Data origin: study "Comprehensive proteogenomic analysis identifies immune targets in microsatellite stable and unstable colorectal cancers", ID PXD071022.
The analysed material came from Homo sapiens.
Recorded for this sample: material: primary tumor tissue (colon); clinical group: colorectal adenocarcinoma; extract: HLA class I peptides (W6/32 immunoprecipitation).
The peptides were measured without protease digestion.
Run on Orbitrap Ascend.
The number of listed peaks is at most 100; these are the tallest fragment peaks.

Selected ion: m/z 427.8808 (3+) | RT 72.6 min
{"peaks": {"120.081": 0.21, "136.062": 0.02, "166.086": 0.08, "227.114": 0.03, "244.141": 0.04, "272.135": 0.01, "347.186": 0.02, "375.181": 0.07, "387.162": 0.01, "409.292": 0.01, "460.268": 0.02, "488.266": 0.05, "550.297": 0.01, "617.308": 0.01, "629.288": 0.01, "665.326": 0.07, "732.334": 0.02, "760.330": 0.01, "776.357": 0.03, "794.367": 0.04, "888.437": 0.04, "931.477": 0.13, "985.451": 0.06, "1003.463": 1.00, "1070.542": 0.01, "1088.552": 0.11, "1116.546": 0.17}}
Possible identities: {"SRMLEDRDLF": "confident"}
Modified residues: none; Molecular formula: C54H88N16O18S; Calculated mass: 1280.6183 Da; Error: +1.8 ppm; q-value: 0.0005; From protein: Eukaryotic translation initiation factor 3 subunit A (EIF3A, Q14152)
Ions assigned:
  120.081 immonium F
  166.086 y1
  227.114 b2-NH3
  244.141 b2
  272.135 internal DR
  347.186 a3
  375.181 b3
  387.162 internal DRD
  460.268 a4
  488.266 b4
  550.297 y4
  617.308 b5
  665.326 y5
  732.334 b6
  776.357 y6-H2O
  794.367 y6
  888.437 b7
  985.451 b8-H2O
  1003.463 b8
  1088.552 a9
  1116.546 b9